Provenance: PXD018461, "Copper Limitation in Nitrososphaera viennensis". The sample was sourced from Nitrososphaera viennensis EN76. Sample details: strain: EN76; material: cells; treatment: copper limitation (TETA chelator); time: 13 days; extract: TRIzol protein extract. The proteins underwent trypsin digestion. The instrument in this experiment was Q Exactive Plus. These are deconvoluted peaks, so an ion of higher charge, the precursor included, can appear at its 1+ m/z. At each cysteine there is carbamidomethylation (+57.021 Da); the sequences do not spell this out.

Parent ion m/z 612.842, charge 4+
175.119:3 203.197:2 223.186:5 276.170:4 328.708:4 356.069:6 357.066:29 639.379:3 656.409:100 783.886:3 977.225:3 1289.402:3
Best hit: FKLYDFHIVTGMNIIPTAVIR
How sure: low, 60%
Alternatives: none
Precursor neutral mass: 2447.339 Da
Fragment matches:
ion	m/z
y1	175.119
b2	276.170
y6²⁺	328.708
y6-NH3	639.379
y6	656.409
b13²⁺	783.886